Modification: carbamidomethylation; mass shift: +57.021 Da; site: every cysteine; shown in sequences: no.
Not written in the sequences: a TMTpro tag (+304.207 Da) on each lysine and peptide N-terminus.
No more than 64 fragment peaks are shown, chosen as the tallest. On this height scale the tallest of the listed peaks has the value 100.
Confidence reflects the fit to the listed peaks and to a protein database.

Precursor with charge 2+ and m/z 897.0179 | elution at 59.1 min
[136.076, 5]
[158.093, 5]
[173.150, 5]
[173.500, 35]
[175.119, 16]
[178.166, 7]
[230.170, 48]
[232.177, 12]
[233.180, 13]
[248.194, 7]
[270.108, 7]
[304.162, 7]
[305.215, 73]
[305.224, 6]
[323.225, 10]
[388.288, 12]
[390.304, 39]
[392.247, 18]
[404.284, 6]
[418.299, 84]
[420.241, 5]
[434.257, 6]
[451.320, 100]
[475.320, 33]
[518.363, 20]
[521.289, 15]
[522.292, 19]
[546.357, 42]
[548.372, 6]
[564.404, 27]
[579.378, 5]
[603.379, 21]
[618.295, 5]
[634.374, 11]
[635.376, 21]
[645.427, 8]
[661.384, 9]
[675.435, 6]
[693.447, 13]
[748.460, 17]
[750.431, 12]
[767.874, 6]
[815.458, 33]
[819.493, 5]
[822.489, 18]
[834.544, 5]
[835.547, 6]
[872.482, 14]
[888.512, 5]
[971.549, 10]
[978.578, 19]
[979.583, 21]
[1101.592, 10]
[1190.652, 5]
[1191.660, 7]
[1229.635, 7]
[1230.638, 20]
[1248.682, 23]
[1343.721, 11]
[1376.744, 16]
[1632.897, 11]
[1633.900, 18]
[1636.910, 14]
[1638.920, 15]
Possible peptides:
#1 LGAGPDGVEEIK, 99%
Modifications: only the fixed ones
Molecular formula: C67[13C]14H135N15[15N]4O25
Theoretical neutral mass: 1792.0228 Da
Precursor mass error: -0.8 ppm
Share of listed intensity explained: 54%
Bonds covered: 10 of 11
Protein match: Ribosomal protein S6 kinase (Rps6ka3, A0A8I6AR08)
Location: 323-334
Organism: Rattus norvegicus
Measured neutral mass: 1792.021 Da
Order not fixed by the main ion series: P5-D6
Peak assignments: y1 +K 451.320; y2 +I 564.404; y3 +E 693.447; y4 +E 822.489; y6 +GV 978.578; y8 +PD 1190.652; b1 +L 418.299; b2 +G 475.320; b3 +A 546.357; b4 +G 603.379; b6 +PD 815.458; b7 +G 872.482; b8 +V 971.549; b10 +EE 1229.635; y3-H2O 675.435; a1 390.304; a3 518.363; precursor-NH3²⁺ 888.512; int. GPD 270.108; whole tag 305.215; y6+i 979.583

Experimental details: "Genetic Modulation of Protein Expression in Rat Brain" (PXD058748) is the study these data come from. The sample originates from Rattus norvegicus. Conditions of this sample: material: whole brain. For digestion, trypsin was used. The peptide ions were fragmented by HCD; the mass spectrometer was Orbitrap Fusion.